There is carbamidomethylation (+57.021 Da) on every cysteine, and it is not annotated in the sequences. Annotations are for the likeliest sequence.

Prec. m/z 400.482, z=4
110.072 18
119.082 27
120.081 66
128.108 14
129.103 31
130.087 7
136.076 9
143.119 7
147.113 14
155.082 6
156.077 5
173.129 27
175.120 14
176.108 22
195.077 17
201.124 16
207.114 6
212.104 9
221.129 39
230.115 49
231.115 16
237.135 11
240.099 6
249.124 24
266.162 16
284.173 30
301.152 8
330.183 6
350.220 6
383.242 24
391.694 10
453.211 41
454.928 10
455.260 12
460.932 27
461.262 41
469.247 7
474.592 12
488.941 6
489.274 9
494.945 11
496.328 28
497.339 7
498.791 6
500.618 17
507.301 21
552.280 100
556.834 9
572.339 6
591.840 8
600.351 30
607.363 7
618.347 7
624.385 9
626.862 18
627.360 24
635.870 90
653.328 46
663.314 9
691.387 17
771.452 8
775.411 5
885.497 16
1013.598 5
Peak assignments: y1 = 147.11, y2 = 284.17, y3 = 383.24, y4 = 496.33, y5 = 624.39, y6 = 771.45, y7 = 885.50, y8 = 1013.60, y8^2 = 507.30, y9^2 = 556.83, y10^2 = 600.35, y11^2 = 635.87, y13^3 = 500.62, b2 = 201.12, y1-H2O = 129.10, y1-NH3 = 130.09, y2-H2O = 266.16, y5-NH3 = 607.36, y8-NH3^2 = 498.79, y10-NH3^2 = 591.84, y11-H2O^2 = 626.86, y11-NH3^2 = 627.36, y12-NH3^2 = 691.39, b5-H2O = 469.25, a2 = 173.13, int(TQ-H2O) = 212.10, int(TQ) = 230.12, int(VH) = 237.14, int(TQA) = 301.15, int(IVH) = 350.22, imm H = 110.07, imm F = 120.08
Sequences that fit:
1. VTQASVKNFQIVHK: 99%
Modifications: none; Chemical formula: C72H119N21O20; Bond coverage: 13 of 13; Protein: Tubby-related protein 3 (TULP3, O75386); Precursor neutral mass: 1597.899 Da

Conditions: Sample species: Homo sapiens. Digestion: trypsin. MS/MS fragmentation: HCD.